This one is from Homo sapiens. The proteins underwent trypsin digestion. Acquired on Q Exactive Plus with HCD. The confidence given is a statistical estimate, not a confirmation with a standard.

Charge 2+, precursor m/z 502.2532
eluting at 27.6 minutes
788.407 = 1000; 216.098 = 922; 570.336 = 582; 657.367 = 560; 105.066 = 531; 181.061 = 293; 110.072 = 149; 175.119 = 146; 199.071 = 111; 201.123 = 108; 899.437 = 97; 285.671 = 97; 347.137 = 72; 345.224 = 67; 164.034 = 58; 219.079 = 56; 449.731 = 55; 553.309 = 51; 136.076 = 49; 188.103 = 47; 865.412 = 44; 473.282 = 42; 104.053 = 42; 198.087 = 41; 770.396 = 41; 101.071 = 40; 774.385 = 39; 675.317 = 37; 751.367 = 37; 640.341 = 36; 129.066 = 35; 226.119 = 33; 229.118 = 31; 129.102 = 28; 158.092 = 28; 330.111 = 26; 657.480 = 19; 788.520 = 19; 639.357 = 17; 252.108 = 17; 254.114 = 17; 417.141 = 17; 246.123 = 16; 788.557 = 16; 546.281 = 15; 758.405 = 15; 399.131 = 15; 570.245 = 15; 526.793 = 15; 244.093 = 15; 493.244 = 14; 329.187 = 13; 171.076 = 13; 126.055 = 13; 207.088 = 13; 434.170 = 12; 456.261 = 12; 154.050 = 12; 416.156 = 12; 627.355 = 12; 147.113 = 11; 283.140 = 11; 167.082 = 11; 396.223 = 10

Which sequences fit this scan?
SQMSPQGLR, very strong

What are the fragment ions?
101.071 = Imm-Q | 104.053 = Imm-M | 158.092 = y1-NH3 | 175.119 = y1 | 188.103 = a2 | 198.087 = b2-H2O | 199.071 = b2-NH3 | 216.098 = b2 | 219.079 = int MS | 226.119 = int PQ | 283.140 = int PQG | 285.671 = y5(2+) | 329.187 = y6(2+) | 330.111 = b3-NH3 | 345.224 = y3 | 347.137 = b3 | 396.223 = int PQGL | 416.156 = b4-H2O | 417.141 = b4-NH3 | 434.170 = b4 | 449.731 = y8-H2O(2+) | 456.261 = y4-NH3 | 473.282 = y4 | 493.244 = prec-H2O(2+) | 553.309 = y5-NH3 | 570.336 = y5 | 639.357 = y6-H2O | 640.341 = y6-NH3 | 657.367 = y6 | 770.396 = y7-H2O | 788.407 = y7 | 899.437 = y8-NH3

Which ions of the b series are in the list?
b2, b3 and b4.

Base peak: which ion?
m/z: 788.407 | Ion: y7 | Description: the last 7 residues (MSPQGLR), charge 1+

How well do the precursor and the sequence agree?
The calculated value is m/z 502.2531, and the resulting error is +0.2 ppm.